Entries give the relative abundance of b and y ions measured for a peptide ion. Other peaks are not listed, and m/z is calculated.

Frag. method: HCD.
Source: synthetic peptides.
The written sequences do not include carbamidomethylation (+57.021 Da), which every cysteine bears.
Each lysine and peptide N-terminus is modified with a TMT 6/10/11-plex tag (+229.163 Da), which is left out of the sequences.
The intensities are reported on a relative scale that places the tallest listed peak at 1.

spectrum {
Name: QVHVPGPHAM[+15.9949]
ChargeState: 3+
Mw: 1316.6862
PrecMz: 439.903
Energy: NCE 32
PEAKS
457.297 1.00 (b2) / 625.276 0.76 (y6) / 297.682 0.70 (b3++) / 594.356 0.70 (b3) / 358.229 0.28 (b1) /
471.202 0.16 (y4) / 313.142 0.12 (y6++) / 528.224 0.11 (y5) / 693.424 0.11 (b4) / 424.253 0.10 (b6++) /
166.053 0.09 (y1) / 237.090 0.07 (y2) / 347.216 0.07 (b4++) / 374.149 0.06 (y3) / 541.309 0.03 (b8++) /
724.345 0.03 (y7) / 472.779 0.02 (b7++)
}

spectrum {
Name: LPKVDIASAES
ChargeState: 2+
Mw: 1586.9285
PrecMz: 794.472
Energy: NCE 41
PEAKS
506.334 1.00 (b5++) / 343.254 0.37 (b1) / 562.876 0.14 (b6++) / 598.394 0.14 (b7++) / 641.910 0.10 (b8++) /
1011.660 0.04 (b5) / 106.050 0.02 (y1) / 677.429 0.02 (b9++) / 1245.689 0.02 (y10) / 235.092 0.01 (y2) /
440.307 0.01 (b2) / 741.950 0.01 (b10++)
}

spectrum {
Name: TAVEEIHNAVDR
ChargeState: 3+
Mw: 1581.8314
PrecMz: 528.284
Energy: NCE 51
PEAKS
402.255 1.00 (b2) / 630.366 0.72 (b4) / 501.323 0.69 (b3) / 175.119 0.66 (y1) / 331.218 0.42 (b1) /
759.409 0.32 (b5) / 574.294 0.27 (y5) / 460.251 0.17 (y4) / 711.353 0.08 (y6) / 290.146 0.07 (y2) /
389.214 0.06 (y3) / 356.180 0.03 (y6++) / 872.493 0.03 (b6)
}